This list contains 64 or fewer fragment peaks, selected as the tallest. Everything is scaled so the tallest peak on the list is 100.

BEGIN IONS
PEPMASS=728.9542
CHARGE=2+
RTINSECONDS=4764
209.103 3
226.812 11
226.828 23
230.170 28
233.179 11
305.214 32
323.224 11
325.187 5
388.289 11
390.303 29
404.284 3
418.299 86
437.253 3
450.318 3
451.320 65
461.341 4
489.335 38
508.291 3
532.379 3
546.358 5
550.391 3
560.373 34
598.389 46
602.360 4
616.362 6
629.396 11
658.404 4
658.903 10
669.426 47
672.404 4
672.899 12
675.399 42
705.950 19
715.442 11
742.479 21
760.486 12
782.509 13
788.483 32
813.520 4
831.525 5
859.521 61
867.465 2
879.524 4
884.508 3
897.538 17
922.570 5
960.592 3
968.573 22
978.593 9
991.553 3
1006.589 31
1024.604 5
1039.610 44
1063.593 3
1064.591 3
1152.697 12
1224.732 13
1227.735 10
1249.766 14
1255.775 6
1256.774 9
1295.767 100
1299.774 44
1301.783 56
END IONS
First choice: (+304.21)-LAAS(+27.99)IAFK(+304.21)
Conf.: fairly confident, 90%
PTMs: a TMTpro tag on the N-terminus, formylation on S4 and a TMTpro tag on K8; Formula: C56[13C]14H115N11[15N]4O17; Calculated mass: 1455.8946 Da; Mass error: -0.5 ppm; Matched intensity: 56%; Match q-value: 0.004; Measured neutral mass: 1455.894 Da; Residues whose order the peaks leave open: none
What each peak is: b1 418.30, y1 451.32, b6 859.52, y3 669.43, y2 598.39, y7 1039.61, b4 675.40, b2 489.34, b3 560.37, b5 788.48, tag ion 305.21, b7 1006.59, a1 390.30, y6 968.57, y5 897.54, y4 782.51, a5 760.49, a7 978.59, a6 831.53, a2 461.34, y5-H2O 879.52, a3 532.38

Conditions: Proteins were digested with trypsin. MS instrument: Orbitrap Fusion Lumos.